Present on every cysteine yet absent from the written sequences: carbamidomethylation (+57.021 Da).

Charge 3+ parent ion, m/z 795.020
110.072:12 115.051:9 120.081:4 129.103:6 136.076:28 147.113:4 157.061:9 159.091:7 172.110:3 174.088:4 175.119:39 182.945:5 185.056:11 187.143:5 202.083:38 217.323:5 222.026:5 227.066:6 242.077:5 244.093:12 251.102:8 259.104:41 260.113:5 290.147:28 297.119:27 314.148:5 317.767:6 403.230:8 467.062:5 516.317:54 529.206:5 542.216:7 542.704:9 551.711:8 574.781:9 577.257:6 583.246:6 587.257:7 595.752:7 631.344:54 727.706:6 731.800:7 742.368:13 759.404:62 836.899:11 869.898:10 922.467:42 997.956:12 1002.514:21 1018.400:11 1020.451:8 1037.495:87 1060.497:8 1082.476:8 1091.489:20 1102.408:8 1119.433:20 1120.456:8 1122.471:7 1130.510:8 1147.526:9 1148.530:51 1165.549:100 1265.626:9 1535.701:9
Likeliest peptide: SNGMWAHSM(+15.99)TVQDYQDLIDR
Estimated probability: 0.80
Other candidates: SNGM(+15.99)WAHSMTVQDYQDLIDR - 0.20
Positional isomers that this scan does not fully resolve.
Taxon: Homo sapiens
Annotation, taking the likeliest candidate:
| m/z | ion |
|---|---|
| 175.12 | y1 |
| 290.15 | y2 |
| 403.23 | y3 |
| 516.32 | y4 |
| 631.34 | y5 |
| 759.40 | y6 |
| 922.47 | y7 |
| 1037.50 | y8 |
| 1165.55 | y9 |
| 1091.49 | y18(2+) |
| 1148.53 | y19(2+) |
| 202.08 | b2 |
| 259.10 | b3 |
| 1018.40 | b9 |
| 1119.43 | b10 |
| 742.37 | y6-17 |
| 1147.53 | y9-18 |
| 1082.48 | y18-18(2+) |
| 185.06 | b2-17 |
| 242.08 | b3-17 |
| 1102.41 | b10-17 |
| 551.71 | b10-17(2+) |
| 174.09 | a2 |
| 244.09 | internal-QD |
| 110.07 | Imm-H |
| 136.08 | Imm-Y |
| 159.09 | Imm-W |

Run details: In terms of species, the sample is from Homo sapiens. Proteins were digested with trypsin. MS2 fragmentation method: HCD.